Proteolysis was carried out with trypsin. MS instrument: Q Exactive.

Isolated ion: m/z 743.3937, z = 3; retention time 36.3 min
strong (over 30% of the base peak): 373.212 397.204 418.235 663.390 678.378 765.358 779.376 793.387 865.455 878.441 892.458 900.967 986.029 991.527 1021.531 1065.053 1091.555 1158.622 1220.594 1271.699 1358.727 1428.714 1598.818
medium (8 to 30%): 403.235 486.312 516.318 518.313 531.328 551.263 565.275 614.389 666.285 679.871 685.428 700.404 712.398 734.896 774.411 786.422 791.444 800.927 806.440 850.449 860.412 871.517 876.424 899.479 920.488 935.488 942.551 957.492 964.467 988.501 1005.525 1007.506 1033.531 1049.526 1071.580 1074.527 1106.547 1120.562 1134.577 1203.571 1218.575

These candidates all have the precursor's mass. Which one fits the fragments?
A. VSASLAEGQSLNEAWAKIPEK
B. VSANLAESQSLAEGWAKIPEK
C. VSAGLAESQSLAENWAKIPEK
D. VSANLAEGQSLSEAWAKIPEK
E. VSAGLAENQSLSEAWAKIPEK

E, that is, VSAGLAENQSLSEAWAKIPEK. Matched b and y ions by option: 10 for A, 7 for B, 11 for C, 13 for D and 17 for E.

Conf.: 99%
Marked peaks:
373.21 y3
614.39 y5
679.87 y12++
685.43 y6
734.90 y13-H2O++
800.93 y14++
865.46 y15++
871.52 y7
892.46 y16-NH3++
900.97 y16++
942.55 y8
957.49 y17++
986.03 y18++
1021.53 y19++
1065.05 y20++
1071.58 y9
1158.62 y10
1271.70 y11
1358.73 y12